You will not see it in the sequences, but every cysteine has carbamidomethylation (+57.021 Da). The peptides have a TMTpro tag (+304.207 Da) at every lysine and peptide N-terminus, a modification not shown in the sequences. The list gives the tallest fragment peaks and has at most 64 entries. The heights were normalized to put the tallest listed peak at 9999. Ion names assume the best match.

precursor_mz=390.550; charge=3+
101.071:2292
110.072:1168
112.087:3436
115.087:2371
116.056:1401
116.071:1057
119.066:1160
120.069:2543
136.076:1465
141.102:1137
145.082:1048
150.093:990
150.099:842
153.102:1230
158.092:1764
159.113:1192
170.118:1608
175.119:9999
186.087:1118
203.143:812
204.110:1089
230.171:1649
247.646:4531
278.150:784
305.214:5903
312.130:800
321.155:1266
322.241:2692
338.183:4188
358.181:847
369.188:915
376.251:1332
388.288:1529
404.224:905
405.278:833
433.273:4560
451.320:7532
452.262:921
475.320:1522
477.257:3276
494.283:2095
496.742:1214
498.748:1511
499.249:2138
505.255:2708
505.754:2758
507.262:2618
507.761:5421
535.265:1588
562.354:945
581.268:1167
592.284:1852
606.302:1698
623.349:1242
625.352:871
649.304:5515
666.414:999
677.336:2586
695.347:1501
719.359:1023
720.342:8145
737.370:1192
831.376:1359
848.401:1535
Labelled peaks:
- y1, 175.119
- y2, 338.183
- y3, 494.283
- y3 2+, 247.646
- y6, 737.370
- y6 2+, 369.188
- b1, 433.273
- y1-NH3, 158.092
- y2-NH3, 321.155
- y3-NH3, 477.257
- y4-NH3, 592.284
- y5-NH3, 649.304
- y6-H2O, 719.359
- y6-NH3, 720.342
- a1, 405.278
- Imm-Q, 101.071
- Imm-R-NH3, 112.087
- Imm-Y, 136.076
- whole tag, 305.214
Interpretation: QAGDRYR - 0.90
Modified residues: only the fixed ones
Residues the ladder does not order: A2-D4

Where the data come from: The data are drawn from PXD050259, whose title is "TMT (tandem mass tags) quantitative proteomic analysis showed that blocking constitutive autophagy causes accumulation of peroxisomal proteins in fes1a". Species of origin: Arabidopsis thaliana. The study asks how autophagy contributes to acquired thermotolerance in Arabidopsis lacking the HSP70 co-chaperone FES1a. atg7 and atg7 fes1a seedlings were heat-acclimated, exposed to lethal heat stress and allowed to recover for 24 h, with unstressed seedlings as controls, in three biological replicates. Proteomes were compared by TMT quantitative proteomics. Sample details: material: seedlings; medium: MS solid medium. Proteins were proteolysed with trypsin. Acquisition details: instrument Q Exactive HF, fragmentation HCD.